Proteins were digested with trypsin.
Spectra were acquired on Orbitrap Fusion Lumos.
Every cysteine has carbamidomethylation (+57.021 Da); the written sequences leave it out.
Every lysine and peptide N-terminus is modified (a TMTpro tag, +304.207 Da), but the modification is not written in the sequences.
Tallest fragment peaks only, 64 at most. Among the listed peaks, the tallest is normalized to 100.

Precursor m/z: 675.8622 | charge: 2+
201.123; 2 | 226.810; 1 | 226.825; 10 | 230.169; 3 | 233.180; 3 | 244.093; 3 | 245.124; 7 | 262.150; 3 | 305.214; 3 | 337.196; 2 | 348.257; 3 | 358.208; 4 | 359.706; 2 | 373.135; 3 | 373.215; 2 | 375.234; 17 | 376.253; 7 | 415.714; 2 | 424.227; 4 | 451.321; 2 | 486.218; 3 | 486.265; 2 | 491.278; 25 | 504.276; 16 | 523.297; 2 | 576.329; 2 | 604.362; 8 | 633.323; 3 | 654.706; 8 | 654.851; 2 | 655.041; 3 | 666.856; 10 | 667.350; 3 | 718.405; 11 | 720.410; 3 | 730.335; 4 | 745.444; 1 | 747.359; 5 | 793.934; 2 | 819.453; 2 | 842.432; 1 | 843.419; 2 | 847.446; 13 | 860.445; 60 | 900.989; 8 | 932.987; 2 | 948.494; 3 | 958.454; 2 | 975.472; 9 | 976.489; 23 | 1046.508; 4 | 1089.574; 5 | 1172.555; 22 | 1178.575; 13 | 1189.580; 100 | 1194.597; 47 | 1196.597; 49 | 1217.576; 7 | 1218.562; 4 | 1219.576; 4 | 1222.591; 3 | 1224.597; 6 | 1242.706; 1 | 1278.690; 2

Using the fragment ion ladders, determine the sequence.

The 2+ precursor at m/z 675.8622 corresponds to a neutral mass of 1349.710 Da.

From the C-terminus, the y series, with water plus one proton (19.018) as its origin:
y2 262.150: +243.132 = a gap that could be R + S
y3 375.234: +113.084 = L/I
y4 504.276: +129.042 = E
y5 633.323: +129.047 = E
y6 747.359: +114.036 = N
y7 860.445: +113.086 = L/I
y8 975.472: +115.027 = D
MH+ minus the last y ion: 375.25 = A with the terminal +304.21

b ions in order from the N-terminus, measured from a proton (1.007):
b1 376.253: +375.246 = A with the terminal +304.21
b2 491.278: +115.025 = D
b3 604.362: +113.084 = L/I
b4 718.405: +114.043 = N
b5 847.446: +129.041 = E
b6 976.489: +129.043 = E
b7 1089.574: +113.085 = L/I
Final b -> MH+ less water: 243.13 = a gap that could be R + S

That gives ADLNEEL{243.132}; these steps do not settle the rest. Any L could be I.

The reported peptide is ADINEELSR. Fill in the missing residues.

- SR: calculated 243.133, observed 243.132
Calculated mass 1349.711 Da; observed 1349.710 Da.

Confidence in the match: high
Interpreted peaks:
* 201.123 = internal LS
* 244.093 = internal NE
* 245.124 = y2-NH3
* 262.150 = y2
* 305.214 = tag ion
* 348.257 = a1
* 358.208 = y3-NH3
* 373.135 = internal NEE
* 375.234 = y3
* 376.253 = b1
* 486.218 = internal INEE
* 486.265 = y4-H2O
* 491.278 = b2
* 504.276 = y4
* 604.362 = b3
* 633.323 = y5
* 666.856 = precursor-H2O++
* 667.350 = precursor-NH3++
* 718.405 = b4
* 730.335 = y6-NH3
* 747.359 = y6
* 819.453 = a5
* 842.432 = y7-H2O
* 843.419 = y7-NH3
* 847.446 = b5
* 860.445 = y7
* 948.494 = a6
* 958.454 = y8-NH3
* 975.472 = y8
* 976.489 = b6
* 1089.574 = b7